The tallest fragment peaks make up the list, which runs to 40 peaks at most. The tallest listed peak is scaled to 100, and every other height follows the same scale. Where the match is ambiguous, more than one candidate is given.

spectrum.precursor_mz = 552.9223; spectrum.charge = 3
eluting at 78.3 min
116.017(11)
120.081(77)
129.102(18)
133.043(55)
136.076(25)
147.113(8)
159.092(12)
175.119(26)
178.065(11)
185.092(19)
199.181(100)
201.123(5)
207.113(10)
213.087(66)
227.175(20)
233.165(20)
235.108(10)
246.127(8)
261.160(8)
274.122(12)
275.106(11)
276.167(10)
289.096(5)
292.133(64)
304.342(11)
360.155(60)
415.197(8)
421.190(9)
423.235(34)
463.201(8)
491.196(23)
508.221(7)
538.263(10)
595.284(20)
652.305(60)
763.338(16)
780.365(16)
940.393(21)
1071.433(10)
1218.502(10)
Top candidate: IIPDFMC(cam)QGGDFTR, probability 99%
Mods: carbamidomethylation on C7
Calculated mass: 1655.7436 Da
Precursor mass error: +0.9 ppm
Neutral mass: 1655.745 Da
What each peak is: 120.081 [F immonium], 133.043 [C(cam) immonium], 175.119 [y1], 185.092 [internal-PD-CO], 199.181 [a2], 213.087 [internal-PD], 227.175 [b2], 276.167 [y2], 289.096 [internal-C(cam)Q], 360.155 [internal-PDF], 423.235 [y3], 491.196 [internal-PDFM], 538.263 [y4], 595.284 [y5], 652.305 [y6], 763.338 [y7-NH3], 780.365 [y7], 940.393 [y8], 1071.433 [y9], 1218.502 [y10]

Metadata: The peptides come from proteins digested with trypsin. The measurements were made on Q Exactive.